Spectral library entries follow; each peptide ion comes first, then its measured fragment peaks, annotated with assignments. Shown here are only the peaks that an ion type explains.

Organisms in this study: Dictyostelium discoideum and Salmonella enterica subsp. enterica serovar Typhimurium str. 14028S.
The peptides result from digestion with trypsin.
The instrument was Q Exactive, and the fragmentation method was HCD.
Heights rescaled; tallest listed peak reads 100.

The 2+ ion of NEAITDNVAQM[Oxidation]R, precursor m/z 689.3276
175.119	19 (y1)
215.140	4 (int(IT))
216.098	22 (a2)
226.082	14 (b2-H2O)
244.092	100 (b2)
298.100	5 (b3-NH3)
315.129	76 (b3)
322.152	3 (y2)
428.211	5 (b4)
450.210	5 (y3)
457.251	6 (y4-CH4SO)
521.249	13 (y4)
734.361	10 (y6)
785.385	14 (y7-CH4SO)
849.389	11 (y7)
886.432	42 (y8-CH4SO)
950.438	46 (y8)
999.514	23 (y9-CH4SO)
1063.508	14 (y9)
1070.551	22 (y10-CH4SO)
1134.542	17 (y10)
Match probability: 99%

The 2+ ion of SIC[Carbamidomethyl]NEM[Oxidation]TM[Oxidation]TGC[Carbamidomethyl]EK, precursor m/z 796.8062
129.102	7 (y1-H2O)
130.086	7 (y1-NH3)
133.043	88 (imm C(cam))
147.112	18 (y1)
173.128	100 (a2)
201.123	27 (b2)
258.144	7 (y2-H2O)
275.080	44 (int(C[Carbamidomethyl]N))
276.155	14 (y2)
361.154	18 (b3)
404.121	16 (int(C[Carbamidomethyl]NE))
436.185	15 (y3)
493.208	33 (y4)
594.254	36 (y5)
604.238	5 (b5)
664.747	5 (y11-CH4SO(2+))
665.245	7 (y11-CH4SO(2+) M+1)
677.288	7 (y6-CH4SO)
687.738	4 (y11-H2O(2+))
696.745	12 (y11(2+))
697.250	15 (y11(2+) M+1)
741.285	8 (y6)
842.334	28 (y7)
989.361	18 (y8)
1118.406	23 (y9)
1232.441	15 (y10)
1392.499	7 (y11)
Match probability: 99%